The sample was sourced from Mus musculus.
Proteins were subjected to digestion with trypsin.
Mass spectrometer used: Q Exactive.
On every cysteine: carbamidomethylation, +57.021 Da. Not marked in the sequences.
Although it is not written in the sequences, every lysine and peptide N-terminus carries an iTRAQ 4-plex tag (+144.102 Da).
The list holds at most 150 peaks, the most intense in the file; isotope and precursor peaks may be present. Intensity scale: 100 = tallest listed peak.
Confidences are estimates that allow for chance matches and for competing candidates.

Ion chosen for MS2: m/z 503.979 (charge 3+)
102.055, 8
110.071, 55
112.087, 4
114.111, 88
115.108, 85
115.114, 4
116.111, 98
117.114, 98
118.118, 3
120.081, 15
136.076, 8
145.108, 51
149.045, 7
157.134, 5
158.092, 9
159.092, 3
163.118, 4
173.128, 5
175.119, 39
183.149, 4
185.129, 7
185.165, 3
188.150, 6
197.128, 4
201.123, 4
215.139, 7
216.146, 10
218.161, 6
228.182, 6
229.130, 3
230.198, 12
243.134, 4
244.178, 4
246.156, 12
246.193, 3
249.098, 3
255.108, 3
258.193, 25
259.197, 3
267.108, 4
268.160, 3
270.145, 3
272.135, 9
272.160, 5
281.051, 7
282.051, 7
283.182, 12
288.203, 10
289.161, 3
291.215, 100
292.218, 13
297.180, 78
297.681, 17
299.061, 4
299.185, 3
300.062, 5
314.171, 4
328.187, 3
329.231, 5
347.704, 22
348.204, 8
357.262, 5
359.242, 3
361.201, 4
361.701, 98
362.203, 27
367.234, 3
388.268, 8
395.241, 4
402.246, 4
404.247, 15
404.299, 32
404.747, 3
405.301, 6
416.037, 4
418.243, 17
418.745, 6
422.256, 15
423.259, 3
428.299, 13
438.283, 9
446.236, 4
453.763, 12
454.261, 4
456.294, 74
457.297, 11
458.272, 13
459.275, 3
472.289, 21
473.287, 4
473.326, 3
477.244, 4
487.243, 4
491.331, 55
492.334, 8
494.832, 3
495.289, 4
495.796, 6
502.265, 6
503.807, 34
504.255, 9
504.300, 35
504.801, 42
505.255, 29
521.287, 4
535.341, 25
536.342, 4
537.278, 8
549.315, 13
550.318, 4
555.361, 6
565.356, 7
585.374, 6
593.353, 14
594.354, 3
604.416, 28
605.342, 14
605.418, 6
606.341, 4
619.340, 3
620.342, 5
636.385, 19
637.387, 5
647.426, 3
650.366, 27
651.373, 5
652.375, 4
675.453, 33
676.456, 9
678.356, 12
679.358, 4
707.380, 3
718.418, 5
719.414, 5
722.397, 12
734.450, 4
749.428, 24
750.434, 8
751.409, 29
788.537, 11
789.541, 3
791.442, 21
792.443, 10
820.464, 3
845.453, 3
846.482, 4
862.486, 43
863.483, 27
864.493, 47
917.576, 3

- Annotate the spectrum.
  291.215 is y1; 404.299 is y2; 491.331 is y3; 604.416 is y4; 675.453 is y5; 788.537 is y6; 917.576 is y7; 246.156 is b1; 456.294 is b3; 593.353 is b4; 297.180 is b4++; 722.397 is b5; 361.701 is b5++; 418.243 is b6++; 453.763 is b7++; 438.283 is b3-H2O; 218.161 is a1; 428.299 is a3; 565.356 is a4; 157.134 is int IA-CO; 173.128 is int LS-CO; 185.129 is int IA; 201.123 is int LS; 215.139 is int EI-CO; 243.134 is int EI; 249.098 is int HE-H2O; 267.108 is int HE; 272.160 is int ALS; 314.171 is int EIA; 348.204 is int PLH; 477.244 is int PLHE; 102.055 is imm. E; 110.071 is imm. H; 145.108 is intact tag; 114.111 is reporter ion; 115.108 is reporter ion; 115.114 is reporter ion; 116.111 is reporter ion; 117.114 is reporter ion; 118.118 is reporter ion 13C; 292.218 is y1 13C; 297.681 is b4++ 13C; 362.203 is b5++ 13C; 405.301 is y2 13C; 418.745 is b6++ 13C; 454.261 is b7++ 13C; 457.297 is b3 13C; 492.334 is y3 13C; 594.354 is b4 13C; 605.418 is y4 13C; 676.456 is y5 13C; 789.541 is y6 13C

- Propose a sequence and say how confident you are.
  TPLHEIALSIK
Assignment confidence: 0.99